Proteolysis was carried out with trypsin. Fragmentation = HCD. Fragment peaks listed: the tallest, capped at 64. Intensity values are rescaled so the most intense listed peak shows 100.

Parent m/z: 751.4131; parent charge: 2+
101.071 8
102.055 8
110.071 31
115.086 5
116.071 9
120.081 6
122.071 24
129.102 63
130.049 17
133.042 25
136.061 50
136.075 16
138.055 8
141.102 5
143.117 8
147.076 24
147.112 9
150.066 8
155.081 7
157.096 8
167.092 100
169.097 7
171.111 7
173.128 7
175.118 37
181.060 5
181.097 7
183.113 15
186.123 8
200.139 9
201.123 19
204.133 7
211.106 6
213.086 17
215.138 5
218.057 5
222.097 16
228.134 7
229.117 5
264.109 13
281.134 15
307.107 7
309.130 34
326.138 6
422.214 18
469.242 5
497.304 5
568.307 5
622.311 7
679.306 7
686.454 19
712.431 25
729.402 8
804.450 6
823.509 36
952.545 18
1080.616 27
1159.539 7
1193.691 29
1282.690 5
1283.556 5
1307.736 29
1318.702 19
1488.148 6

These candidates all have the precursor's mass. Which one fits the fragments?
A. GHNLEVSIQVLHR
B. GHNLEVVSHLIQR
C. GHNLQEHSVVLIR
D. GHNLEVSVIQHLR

Option: C; peptide: GHNLQEHSVVLIR. Matched b and y ions: 6 for A, 6 for B, 10 for C and 6 for D.

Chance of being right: 99%
Fragment assignments: 175.118 = y1, 686.454 = y6, 823.509 = y7, 952.545 = y8, 1080.616 = y9, 1193.691 = y10, 1307.736 = y11, 309.130 = b3, 422.214 = b4, 679.306 = b6, 167.092 = a2, 281.134 = a3, 200.139 = int(NL-CO), 228.134 = int(NL), 101.071 = immonium Q, 102.055 = immonium E, 110.071 = immonium H